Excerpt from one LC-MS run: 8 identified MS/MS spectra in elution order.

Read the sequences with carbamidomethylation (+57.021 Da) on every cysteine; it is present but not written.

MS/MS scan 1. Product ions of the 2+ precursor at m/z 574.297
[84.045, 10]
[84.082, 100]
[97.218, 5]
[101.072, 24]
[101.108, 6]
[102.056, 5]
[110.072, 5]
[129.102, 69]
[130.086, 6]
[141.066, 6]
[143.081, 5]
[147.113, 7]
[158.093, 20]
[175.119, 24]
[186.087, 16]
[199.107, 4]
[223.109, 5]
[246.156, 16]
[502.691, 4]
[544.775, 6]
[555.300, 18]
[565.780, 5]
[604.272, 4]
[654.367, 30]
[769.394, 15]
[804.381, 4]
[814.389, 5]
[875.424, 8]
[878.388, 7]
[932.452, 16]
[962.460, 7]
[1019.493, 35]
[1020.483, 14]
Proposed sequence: KSYDVGSHVR
Posterior probability: 0.99
Organism: Myxococcus xanthus
Precursor neutral mass: 1146.579 Da
Peaks accounted for:
* 84.082 = immonium K-NH3
* 1019.493 = y9
* 654.367 = y6
* 175.119 = y1
* 158.093 = y1-NH3
* 555.300 = y5
* 932.452 = y8
* 769.394 = y7
* 101.108 = a1
* 110.072 = immonium H
* 565.780 = precursor-NH3²⁺
* 199.107 = b2-NH3

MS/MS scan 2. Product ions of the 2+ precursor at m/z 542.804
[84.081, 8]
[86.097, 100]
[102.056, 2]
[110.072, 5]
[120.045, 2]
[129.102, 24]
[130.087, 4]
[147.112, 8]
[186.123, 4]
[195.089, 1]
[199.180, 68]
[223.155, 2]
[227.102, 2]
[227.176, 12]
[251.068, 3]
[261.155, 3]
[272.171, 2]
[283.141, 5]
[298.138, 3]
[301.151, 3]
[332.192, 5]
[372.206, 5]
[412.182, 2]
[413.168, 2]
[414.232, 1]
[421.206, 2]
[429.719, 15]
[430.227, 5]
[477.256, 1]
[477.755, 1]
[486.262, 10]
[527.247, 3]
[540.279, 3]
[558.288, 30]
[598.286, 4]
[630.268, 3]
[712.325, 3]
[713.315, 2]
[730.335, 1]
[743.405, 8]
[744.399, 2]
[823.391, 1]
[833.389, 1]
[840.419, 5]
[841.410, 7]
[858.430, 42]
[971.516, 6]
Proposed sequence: LLDGKPEANK
Posterior probability: 0.99
Organism: Myxococcus xanthus
Precursor neutral mass: 1083.593 Da
Peaks accounted for:
* 86.097 = immonium L/I
* 199.180 = a2
* 858.430 = y8
* 558.288 = y5
* 129.102 = y1-H2O
* 429.719 = y8²⁺
* 227.176 = b2
* 486.262 = y9²⁺
* 743.405 = y7
* 84.081 = immonium K-NH3
* 147.112 = y1
* 841.410 = y8-NH3
* 971.516 = y9
* 840.419 = y8-H2O
* 372.206 = y7²⁺
* 332.192 = y3
* 130.087 = y1-NH3
* 186.123 = internal GK
* 261.155 = y2
* 301.151 = internal DGK
* 540.279 = y5-H2O
* 298.138 = internal PEA
* 227.102 = internal PE
* 421.206 = y8-NH3²⁺
* 412.182 = internal PEAN
* 102.056 = immonium E
* 414.232 = internal LDGK
* 477.256 = y9-H2O²⁺

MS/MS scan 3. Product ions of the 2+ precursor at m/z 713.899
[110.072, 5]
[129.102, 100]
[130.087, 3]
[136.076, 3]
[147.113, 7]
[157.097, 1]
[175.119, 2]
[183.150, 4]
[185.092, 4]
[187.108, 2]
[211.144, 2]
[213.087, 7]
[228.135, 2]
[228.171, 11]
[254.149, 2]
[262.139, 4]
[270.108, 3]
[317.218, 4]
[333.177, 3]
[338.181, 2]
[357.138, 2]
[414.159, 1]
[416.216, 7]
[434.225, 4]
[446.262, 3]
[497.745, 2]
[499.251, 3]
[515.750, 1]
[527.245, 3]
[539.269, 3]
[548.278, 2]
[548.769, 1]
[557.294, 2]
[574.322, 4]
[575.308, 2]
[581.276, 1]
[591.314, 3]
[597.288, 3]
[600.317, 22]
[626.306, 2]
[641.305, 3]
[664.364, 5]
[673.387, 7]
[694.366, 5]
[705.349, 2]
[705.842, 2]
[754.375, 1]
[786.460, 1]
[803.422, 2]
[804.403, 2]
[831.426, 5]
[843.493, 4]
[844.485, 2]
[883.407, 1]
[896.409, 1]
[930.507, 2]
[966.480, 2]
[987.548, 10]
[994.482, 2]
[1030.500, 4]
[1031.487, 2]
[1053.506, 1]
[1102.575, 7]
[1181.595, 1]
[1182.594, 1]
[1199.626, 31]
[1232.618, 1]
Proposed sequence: VKPDGSGIVQEGLK
Posterior probability: 0.99
Organism: Myxococcus xanthus
Precursor neutral mass: 1425.783 Da
Peaks accounted for:
* 129.102 = y1-H2O
* 1199.626 = y12
* 600.317 = y12²⁺
* 228.171 = b2
* 987.548 = y10
* 147.113 = y1
* 673.387 = y6
* 1102.575 = y11
* 664.364 = y13²⁺
* 843.493 = y8
* 574.322 = y5
* 317.218 = y3
* 130.087 = y1-NH3
* 591.314 = y12-H2O²⁺
* 270.108 = internal PDG
* 446.262 = y4
* 527.245 = internal PDGSGI
* 557.294 = y5-NH3
* 211.144 = b2-NH3
* 357.138 = internal PDGS
* 1182.594 = y12-NH3
* 414.159 = internal PDGSG

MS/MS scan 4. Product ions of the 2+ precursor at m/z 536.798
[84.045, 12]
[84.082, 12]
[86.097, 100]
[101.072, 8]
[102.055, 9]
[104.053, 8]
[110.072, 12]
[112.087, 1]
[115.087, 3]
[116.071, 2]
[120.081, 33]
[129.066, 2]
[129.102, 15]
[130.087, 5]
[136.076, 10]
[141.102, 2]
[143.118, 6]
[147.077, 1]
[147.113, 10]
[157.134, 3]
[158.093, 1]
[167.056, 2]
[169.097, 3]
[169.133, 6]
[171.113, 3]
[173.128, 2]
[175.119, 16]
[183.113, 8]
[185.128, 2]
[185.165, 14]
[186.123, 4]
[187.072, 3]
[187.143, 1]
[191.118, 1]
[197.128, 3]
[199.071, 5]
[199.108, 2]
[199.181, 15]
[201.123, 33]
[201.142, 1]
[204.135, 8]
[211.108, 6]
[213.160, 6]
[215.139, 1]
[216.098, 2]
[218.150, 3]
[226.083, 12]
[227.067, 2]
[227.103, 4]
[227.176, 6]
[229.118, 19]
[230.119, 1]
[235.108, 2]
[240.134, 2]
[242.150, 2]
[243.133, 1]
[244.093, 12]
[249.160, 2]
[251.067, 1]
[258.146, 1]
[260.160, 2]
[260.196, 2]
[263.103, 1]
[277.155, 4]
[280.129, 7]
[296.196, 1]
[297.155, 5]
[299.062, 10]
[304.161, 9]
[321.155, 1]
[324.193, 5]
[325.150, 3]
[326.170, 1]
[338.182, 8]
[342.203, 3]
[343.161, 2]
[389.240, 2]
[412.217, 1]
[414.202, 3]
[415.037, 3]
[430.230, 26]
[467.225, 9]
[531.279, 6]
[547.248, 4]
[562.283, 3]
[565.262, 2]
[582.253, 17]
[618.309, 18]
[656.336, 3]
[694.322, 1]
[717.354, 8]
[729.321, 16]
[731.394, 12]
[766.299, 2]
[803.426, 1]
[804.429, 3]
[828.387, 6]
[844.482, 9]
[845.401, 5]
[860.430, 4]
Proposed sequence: EVLLSTPEGK
Posterior probability: 0.99
Organism: Myxococcus xanthus
Precursor neutral mass: 1071.581 Da
Peaks accounted for:
* 86.097 = immonium L/I
* 201.123 = a2
* 430.230 = y4
* 229.118 = b2
* 618.309 = y6
* 129.102 = y1-H2O
* 731.394 = y7
* 84.045 = immonium E-H2O
* 84.082 = immonium K-NH3
* 147.113 = y1
* 844.482 = y8
* 102.055 = a1
* 204.135 = y2
* 531.279 = y5
* 211.108 = b2-H2O
* 130.087 = y1-NH3
* 324.193 = b3-H2O
* 186.123 = y2-H2O
* 342.203 = b3
* 412.217 = y4-H2O

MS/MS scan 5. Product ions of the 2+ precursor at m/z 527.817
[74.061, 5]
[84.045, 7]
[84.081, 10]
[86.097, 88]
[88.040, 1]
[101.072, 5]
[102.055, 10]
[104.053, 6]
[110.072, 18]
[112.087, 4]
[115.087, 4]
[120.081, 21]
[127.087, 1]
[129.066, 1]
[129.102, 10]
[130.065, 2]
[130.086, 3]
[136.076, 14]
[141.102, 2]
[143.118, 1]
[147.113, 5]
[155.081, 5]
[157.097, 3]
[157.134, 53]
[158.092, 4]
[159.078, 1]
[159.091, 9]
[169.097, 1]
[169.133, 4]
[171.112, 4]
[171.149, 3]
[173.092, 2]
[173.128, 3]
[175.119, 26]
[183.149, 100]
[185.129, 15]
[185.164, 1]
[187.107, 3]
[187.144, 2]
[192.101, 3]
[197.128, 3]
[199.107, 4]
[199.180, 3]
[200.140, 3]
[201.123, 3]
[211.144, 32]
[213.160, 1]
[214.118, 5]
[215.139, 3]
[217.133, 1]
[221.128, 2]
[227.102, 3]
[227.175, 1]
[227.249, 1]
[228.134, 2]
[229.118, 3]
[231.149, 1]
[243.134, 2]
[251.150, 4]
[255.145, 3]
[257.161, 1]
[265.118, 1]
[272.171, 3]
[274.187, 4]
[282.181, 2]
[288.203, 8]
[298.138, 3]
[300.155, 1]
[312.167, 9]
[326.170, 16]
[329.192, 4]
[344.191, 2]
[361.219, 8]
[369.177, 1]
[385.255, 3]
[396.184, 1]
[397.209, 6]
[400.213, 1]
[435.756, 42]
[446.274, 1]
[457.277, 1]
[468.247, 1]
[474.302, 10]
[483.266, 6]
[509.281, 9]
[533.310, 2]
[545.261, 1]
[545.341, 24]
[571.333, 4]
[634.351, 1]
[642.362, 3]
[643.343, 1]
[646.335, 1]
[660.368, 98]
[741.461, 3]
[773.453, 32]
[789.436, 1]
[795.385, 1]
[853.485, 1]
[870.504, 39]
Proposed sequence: ALPIDALSVR
Posterior probability: 0.99
Organism: Myxococcus xanthus
Precursor neutral mass: 1053.619 Da
Peaks accounted for:
* 183.149 = internal LP-CO
* 660.368 = y6
* 86.097 = immonium L/I
* 157.134 = a2
* 435.756 = y8²⁺
* 870.504 = y8
* 211.144 = internal LP
* 773.453 = y7
* 175.119 = y1
* 545.341 = y5
* 326.170 = internal PID
* 185.129 = b2
* 474.302 = y4
* 361.219 = y3
* 397.209 = internal PIDA
* 112.087 = immonium R-NH3
* 158.092 = y1-NH3
* 274.187 = y2
* 173.128 = internal LS-CO
* 229.118 = internal ID
* 187.107 = internal SV
* 642.362 = y6-H2O
* 201.123 = internal LS
* 282.181 = b3
* 344.191 = y3-NH3
* 169.097 = internal SV-H2O
* 300.155 = internal IDA
* 257.161 = y2-NH3
* 643.343 = y6-NH3
* 88.040 = immonium D
* 853.485 = y8-NH3
* 457.277 = y4-NH3

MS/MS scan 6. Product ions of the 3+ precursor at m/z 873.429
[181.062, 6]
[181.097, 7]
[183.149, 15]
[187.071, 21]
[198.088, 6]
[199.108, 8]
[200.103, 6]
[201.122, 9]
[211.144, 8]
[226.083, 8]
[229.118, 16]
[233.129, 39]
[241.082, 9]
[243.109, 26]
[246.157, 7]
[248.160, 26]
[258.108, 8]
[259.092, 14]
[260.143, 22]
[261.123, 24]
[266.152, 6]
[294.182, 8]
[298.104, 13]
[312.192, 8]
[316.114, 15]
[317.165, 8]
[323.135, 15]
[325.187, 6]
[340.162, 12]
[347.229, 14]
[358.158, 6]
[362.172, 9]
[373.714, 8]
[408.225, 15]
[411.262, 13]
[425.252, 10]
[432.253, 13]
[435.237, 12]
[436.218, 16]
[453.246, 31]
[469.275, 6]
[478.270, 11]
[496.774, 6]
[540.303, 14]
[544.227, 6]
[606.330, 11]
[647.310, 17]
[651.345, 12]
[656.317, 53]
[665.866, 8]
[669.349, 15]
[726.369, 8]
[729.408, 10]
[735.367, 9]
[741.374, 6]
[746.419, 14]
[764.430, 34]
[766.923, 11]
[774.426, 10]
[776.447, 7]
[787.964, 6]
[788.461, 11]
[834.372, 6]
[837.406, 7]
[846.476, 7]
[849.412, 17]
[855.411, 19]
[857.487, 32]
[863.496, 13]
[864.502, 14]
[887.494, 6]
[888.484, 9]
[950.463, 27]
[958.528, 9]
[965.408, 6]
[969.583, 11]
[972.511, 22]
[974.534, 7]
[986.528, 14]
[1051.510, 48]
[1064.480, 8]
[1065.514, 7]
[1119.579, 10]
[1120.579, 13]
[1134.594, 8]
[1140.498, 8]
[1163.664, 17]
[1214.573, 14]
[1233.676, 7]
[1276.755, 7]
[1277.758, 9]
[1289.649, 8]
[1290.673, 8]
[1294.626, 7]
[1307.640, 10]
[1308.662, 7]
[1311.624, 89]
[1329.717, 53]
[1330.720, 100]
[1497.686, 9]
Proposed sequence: QNPIPTIVEEGEPYTTNEQMVTK
Posterior probability: 0.99
Organism: Myxococcus xanthus
Precursor neutral mass: 2617.265 Da
Peaks accounted for:
* 1311.624 = y11
* 656.317 = y11²⁺
* 1051.510 = y9
* 764.430 = b7
* 453.246 = b4
* 950.463 = y8
* 248.160 = y2
* 243.109 = b2
* 647.310 = y11-H2O²⁺
* 849.412 = y7
* 436.218 = b4-NH3
* 323.135 = b3-NH3
* 316.114 = internal EEG
* 669.349 = internal PTIVEE
* 1214.573 = y10
* 540.303 = internal PTIVE
* 746.419 = b7-H2O
* 347.229 = y3
* 298.104 = internal EEG-H2O
* 411.262 = internal PTIV
* 863.496 = b8
* 435.237 = b4-H2O
* 340.162 = b3
* 651.345 = b6
* 606.330 = y5
* 478.270 = y4
* 1307.640 = b12
* 425.252 = a4
* 735.367 = y6
* 1497.686 = y13
* 362.172 = internal PYT
* 226.083 = b2-NH3
* 1289.649 = b12-H2O
* 294.182 = internal IPT-H2O
* 312.192 = internal IPT
* 846.476 = b8-NH3
* 974.534 = b9-H2O
* 325.187 = internal NPI
* 358.158 = internal VEE
Apparently also in the isolation window: VGMKPLFDGLEAAGIAR, 2+, precursor 872.98. Ions: y2 246.157, y9 857.487, y10 972.511, y11 1119.579, y13 1329.717

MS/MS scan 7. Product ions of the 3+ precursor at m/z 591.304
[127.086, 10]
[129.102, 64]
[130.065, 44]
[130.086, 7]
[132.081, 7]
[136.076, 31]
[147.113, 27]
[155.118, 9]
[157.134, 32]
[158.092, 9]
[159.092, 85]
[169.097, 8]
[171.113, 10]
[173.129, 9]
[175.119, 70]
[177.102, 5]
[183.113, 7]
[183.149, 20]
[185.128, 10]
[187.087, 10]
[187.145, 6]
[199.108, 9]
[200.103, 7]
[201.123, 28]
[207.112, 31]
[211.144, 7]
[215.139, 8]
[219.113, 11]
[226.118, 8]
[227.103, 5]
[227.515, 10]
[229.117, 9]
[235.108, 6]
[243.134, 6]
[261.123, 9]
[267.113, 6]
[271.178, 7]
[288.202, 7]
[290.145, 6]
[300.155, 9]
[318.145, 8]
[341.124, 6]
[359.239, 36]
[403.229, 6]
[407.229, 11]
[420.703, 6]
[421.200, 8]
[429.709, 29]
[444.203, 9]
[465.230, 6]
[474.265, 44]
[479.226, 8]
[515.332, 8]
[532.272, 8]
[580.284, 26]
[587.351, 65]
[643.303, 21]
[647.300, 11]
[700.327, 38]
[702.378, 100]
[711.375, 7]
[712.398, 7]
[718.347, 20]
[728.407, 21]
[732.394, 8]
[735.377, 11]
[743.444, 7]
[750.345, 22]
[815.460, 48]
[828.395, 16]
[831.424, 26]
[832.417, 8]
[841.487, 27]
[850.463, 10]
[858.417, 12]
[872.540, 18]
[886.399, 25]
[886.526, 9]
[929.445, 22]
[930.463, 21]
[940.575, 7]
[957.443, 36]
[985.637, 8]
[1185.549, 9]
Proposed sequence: LREEDGWALDLDALR
Posterior probability: 0.99
Organism: Myxococcus xanthus
Precursor neutral mass: 1770.890 Da
Peaks accounted for:
* 702.378 = y6
* 159.092 = immonium W
* 175.119 = y1
* 587.351 = y5
* 815.460 = y7
* 474.265 = y4
* 700.327 = b6
* 359.239 = y3
* 957.443 = b8
* 157.134 = internal AL-CO
* 201.123 = internal LD-CO
* 886.399 = b7
* 929.445 = a8
* 643.303 = b5
* 185.128 = internal AL
* 127.086 = b2-NH3²⁺
* 158.092 = y1-NH3
* 229.117 = internal LD
* 300.155 = internal ALD
* 1185.549 = b10
* 479.226 = b8²⁺
* 271.178 = y2-NH3
* 288.202 = y2

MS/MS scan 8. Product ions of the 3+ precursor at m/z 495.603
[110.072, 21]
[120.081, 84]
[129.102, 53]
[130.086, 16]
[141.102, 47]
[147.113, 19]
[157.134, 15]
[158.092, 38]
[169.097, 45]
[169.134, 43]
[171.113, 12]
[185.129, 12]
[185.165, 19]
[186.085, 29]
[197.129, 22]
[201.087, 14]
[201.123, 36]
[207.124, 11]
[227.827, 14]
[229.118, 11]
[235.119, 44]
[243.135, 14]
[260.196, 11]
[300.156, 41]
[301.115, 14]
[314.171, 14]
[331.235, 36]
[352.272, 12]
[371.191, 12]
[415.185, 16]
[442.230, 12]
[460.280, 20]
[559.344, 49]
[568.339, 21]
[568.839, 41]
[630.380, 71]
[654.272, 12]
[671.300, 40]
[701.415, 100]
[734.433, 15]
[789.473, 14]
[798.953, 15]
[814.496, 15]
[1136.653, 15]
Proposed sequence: NADLDAALAAVEALK
Posterior probability: 0.99
Organism: Myxococcus xanthus
Precursor neutral mass: 1483.787 Da
Peaks accounted for:
* 701.415 = y7
* 630.380 = y6
* 129.102 = y1-H2O
* 559.344 = y5
* 300.156 = internal ADL
* 671.300 = b7
* 158.092 = a2
* 331.235 = y3
* 186.085 = b2
* 460.280 = y4
* 147.113 = y1
* 130.086 = y1-NH3
* 814.496 = y8
* 314.171 = internal EAL
* 301.115 = b3
* 654.272 = b7-NH3
* 371.191 = internal LDAA
* 260.196 = y2

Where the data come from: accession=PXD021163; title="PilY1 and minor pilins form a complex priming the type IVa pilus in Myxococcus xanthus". Sample from Myxococcus xanthus DK 1622. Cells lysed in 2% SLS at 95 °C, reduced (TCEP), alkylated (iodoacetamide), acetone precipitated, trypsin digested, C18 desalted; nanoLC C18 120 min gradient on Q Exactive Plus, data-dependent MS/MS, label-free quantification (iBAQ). Recorded for this sample: strain: DK1622 derivative. Enzyme: trypsin.